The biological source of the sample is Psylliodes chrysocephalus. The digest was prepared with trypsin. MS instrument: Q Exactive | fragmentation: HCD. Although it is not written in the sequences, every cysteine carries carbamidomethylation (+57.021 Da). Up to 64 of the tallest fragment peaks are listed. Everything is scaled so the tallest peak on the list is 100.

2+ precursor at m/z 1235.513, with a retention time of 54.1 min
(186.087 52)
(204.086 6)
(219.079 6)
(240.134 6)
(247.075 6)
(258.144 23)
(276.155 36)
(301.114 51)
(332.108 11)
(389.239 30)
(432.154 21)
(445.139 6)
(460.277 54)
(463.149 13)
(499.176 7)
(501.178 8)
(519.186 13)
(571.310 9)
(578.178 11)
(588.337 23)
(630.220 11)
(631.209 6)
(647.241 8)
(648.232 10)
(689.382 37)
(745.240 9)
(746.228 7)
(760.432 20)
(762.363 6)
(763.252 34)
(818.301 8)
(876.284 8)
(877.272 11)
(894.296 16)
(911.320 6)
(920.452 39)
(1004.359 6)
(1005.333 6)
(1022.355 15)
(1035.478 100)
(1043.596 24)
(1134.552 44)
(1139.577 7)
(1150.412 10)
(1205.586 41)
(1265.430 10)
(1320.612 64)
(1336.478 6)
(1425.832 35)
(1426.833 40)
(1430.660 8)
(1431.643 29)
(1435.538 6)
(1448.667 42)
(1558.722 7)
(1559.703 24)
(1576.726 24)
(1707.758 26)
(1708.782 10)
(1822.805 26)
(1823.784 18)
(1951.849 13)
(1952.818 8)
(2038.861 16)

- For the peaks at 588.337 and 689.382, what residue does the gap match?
  The spacing comes out at 101.045. That corresponds to threonine (T), residue mass 101.048.

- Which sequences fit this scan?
  NADMSEDMQQDAVDCATQAIEK
Confidence in the match: 98%

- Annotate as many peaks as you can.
  186.09,b2+
219.08,int MS
247.08,int DM
258.14,y2-H2O+
276.16,y2+
301.11,b3+
332.11,int SED
389.24,y3+
432.15,b4+
460.28,y4+
463.15,int DMSE
501.18,b5-H2O+
519.19,b5+
571.31,y5-NH3+
588.34,y5+
630.22,b6-H2O+
631.21,b6-NH3+
648.23,b6+
689.38,y6+
745.24,b7-H2O+
746.23,b7-NH3+
763.25,b7+
876.28,b8-H2O+
877.27,b8-NH3+
894.30,b8+
920.45,y8+
1005.33,b9-NH3+
1022.36,b9+
1035.48,y9+
1134.55,y10+
1150.41,b10+
1205.59,y11+
1265.43,b11+
1320.61,y12+
1336.48,b12+
1430.66,y13-H2O+
1431.64,y13-NH3+
1435.54,b13+
1448.67,y13+
1558.72,y14-H2O+
1559.70,y14-NH3+
1576.73,y14+
1707.76,y15+
1822.81,y16+
1951.85,y17+
2038.86,y18+

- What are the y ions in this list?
  y2, y3, y4, y5, y6, y8, y9, y10, y11, y12, y13, y14, y15, y16, y17 and y18.